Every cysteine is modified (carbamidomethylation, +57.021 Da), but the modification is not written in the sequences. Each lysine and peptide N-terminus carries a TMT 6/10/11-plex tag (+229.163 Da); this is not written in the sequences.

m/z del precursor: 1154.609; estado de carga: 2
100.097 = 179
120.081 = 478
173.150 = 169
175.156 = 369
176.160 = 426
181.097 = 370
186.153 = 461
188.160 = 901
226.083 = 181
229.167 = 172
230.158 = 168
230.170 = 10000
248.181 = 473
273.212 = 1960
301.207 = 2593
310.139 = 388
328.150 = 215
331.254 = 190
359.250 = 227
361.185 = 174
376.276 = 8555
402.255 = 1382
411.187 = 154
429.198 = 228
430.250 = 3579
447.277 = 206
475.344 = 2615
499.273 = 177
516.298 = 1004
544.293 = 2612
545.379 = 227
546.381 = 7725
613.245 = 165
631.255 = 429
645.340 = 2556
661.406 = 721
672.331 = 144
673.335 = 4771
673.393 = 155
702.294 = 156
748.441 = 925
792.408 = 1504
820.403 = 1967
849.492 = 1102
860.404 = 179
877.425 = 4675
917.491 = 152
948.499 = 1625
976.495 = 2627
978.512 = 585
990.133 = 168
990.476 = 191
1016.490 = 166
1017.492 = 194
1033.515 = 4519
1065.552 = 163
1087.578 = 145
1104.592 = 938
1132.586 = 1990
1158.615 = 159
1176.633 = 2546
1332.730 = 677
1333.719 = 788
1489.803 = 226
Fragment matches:
y1 +K 376.276
y2 +V 475.344
y3 +A 546.381
y4 +D 661.406
y5 +S 748.441
y6 +T 849.492
y9 +PTE 1176.633
y11 +GV 1332.730
b1 +A 301.207
b2 +E 430.250
b3 +N 544.293
b4 +E 673.335
b5 +F 820.403
b6 +G 877.425
b7 +V 976.495
b8 +G 1033.515
b9 +V 1132.586
y1-NH3 359.250
y9-H2O 1158.615
b6-NH3 860.404
b8-NH3 1016.490
a1 273.212
a2 402.255
a3 516.298
a4 645.340
a5 792.408
a7 948.499
a9 1104.592
int PTE-H2O 310.139
int PTE 328.150
int FGVG 361.185
int PTET 429.198
int PTETSD 631.255
immonium F 120.081
whole tag 230.170
b8-NH3 13C 1017.492
Match: AENEFGVGVPTETSDAVK (confident, 99%)
Modifications: only the fixed ones
Monoisotopic mass: 2307.2000 Da
Share of listed intensity explained: 91%
Bond coverage: 15 of 17
Protein: Titin (Ttn, A2ASS6)
Residues: 25980-25997
Cleavage: one end was not made by the enzyme
Residues whose order the peaks leave open: P10-E12

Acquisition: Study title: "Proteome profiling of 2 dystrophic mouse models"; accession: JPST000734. In terms of species, the sample is from Mus musculus. Digestion was done with trypsin. Measured on Q Exactive (HCD).